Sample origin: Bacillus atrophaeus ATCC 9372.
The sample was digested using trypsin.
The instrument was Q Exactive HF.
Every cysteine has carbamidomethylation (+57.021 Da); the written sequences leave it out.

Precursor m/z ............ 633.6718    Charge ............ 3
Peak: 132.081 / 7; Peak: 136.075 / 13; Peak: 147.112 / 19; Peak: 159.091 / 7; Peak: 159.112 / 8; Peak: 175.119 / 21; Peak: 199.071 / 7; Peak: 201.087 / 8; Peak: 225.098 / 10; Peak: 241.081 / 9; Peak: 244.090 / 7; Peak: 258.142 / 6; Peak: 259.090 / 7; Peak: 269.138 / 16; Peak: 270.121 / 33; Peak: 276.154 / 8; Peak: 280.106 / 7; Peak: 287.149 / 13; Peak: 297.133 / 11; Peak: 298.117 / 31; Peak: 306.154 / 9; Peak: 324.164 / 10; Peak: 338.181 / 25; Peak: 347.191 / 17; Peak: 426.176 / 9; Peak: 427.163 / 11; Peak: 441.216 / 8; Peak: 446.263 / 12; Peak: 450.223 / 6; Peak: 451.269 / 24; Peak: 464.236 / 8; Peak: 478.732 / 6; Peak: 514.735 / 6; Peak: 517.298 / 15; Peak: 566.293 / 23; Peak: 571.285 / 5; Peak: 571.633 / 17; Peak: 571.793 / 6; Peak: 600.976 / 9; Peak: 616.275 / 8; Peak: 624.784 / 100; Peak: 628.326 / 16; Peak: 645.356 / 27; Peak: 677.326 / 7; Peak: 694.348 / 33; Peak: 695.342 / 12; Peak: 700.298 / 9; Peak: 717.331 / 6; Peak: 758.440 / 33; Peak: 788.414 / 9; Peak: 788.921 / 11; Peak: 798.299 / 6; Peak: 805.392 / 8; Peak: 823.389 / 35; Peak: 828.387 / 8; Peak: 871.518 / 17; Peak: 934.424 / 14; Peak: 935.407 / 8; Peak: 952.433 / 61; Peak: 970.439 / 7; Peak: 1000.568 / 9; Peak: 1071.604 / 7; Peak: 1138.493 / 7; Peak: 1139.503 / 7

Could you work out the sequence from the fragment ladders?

The precursor is at m/z 633.6718, its charge is 3+, and its neutral mass is 1897.994 Da.

Reading from the C-terminal end, the y series starts at water plus a proton (19.018):
y1 147.112: +128.094 = K
y2 276.154: +129.042 = E
y3 347.191: +71.037 = A
y4 446.263: +99.072 = V
y5 517.298: +71.035 = A
y6 645.356: +128.058 = Q
y7 758.440: +113.084 = L/I
y8 871.518: +113.078 = L/I
y9 1000.568: +129.050 = E
y10 1071.604: +71.036 = A
From the last y ion up to MH+: 827.40 = a gap that this step does not resolve

In the b series, reading runs from the N-terminus and begins at a proton (1.007):
b ion 324.164: +323.157 = a gap (could be H + W, in either order)
b ion 700.298: +376.134 = a gap that this step does not resolve
b ion 828.387: +128.089 = K

Reading, N- to C-terminus: <323.157><376.134>KAELLQAVAEK (unresolved stretches are given as masses). Mass does not tell L from I, so L stands for either.

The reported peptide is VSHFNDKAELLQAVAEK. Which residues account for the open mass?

323.157 Da is VSH, whose residues add up to 323.159.
376.134 Da is FND, whose residues add up to 376.138.
Peptide mass: 1897.990 Da (calculated).

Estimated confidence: very high, 99%
Fragment assignments: 147.112 y1, 159.112 a2, 258.142 y2-H2O, 276.154 y2, 306.154 b3-H2O, 324.164 b3, 347.191 y3, 441.216 b8-H2O^2+, 446.263 y4, 450.223 b8^2+, 514.735 b9^2+, 517.298 y5, 571.285 b10^2+, 571.633 y15^3+, 628.326 y6-NH3, 645.356 y6, 700.298 b6, 758.440 y7, 788.414 y14^2+, 788.921 y14^2+ isotope, 828.387 b7, 871.518 y8, 1000.568 y9, 1071.604 y10
Likely interfering peptide: QWEEQDIYR [z=2] - 175.119 y1, 338.181 y2, 566.293 y4, 694.348 y5, 823.389 y6, 952.433 y7